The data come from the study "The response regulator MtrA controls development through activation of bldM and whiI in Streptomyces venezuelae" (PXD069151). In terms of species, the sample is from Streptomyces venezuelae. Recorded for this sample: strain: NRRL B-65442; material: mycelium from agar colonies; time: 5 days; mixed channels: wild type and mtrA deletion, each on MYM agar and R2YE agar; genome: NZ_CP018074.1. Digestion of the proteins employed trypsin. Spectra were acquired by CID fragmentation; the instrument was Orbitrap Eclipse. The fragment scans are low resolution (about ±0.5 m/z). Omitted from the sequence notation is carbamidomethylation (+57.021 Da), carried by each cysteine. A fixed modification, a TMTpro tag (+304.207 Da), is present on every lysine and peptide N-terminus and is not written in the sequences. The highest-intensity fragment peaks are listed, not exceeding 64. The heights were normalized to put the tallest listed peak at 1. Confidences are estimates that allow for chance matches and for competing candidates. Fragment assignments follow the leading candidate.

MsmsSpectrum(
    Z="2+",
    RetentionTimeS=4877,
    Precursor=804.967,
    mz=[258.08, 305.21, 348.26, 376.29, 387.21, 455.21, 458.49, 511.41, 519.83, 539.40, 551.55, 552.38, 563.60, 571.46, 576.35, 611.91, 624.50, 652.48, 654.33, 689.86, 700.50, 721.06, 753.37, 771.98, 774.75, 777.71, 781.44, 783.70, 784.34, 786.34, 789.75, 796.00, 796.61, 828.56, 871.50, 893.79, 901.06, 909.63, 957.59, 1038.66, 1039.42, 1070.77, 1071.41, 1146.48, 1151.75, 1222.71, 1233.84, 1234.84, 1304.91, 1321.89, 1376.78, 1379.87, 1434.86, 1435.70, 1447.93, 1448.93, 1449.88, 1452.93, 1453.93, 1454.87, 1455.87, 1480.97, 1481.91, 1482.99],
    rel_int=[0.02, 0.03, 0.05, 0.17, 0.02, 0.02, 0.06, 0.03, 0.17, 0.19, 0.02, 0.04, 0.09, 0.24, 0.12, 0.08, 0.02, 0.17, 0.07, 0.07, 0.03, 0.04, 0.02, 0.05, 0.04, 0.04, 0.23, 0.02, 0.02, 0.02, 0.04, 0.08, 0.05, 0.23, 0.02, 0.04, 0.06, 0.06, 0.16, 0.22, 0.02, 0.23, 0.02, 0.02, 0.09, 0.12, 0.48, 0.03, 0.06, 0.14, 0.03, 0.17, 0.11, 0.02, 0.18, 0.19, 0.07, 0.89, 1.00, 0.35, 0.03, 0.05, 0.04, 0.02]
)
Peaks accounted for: 348.26: a1, 376.29: b1, 387.21: y3, 458.49: y4, 511.41: a2, 539.40: b2, 571.46: y5, 624.50: a3, 652.48: b3, 700.50: y6, 781.44: b4, 796.00: p-18^2, 828.56: y7, 909.63: b5, 957.59: y8, 1038.66: b6, 1070.77: y9, 1151.75: b7, 1222.71: b8, 1233.84: y10, 1234.84: y10 iso1, 1304.91: b9-17, 1321.89: b9, 1434.86: b10, 1435.70: b10 iso1
Interpretation: AYLEQEIAVLR
Certainty: very high, 99%
Alternative assignments: none in contention
Formula: C67[13C]7H122N16[15N]2O21
Calculated mass: 1607.9207 Da
Intensity explained: 43%
Bond coverage: 10 of 10
Protein match: AAA ATPase forming ring-shaped complexes (arc, A0A5P2B8U5)
Protein positions: 26-36
Protein's organism: Streptomyces venezuelae
Peptide ends: one end was not made by the enzyme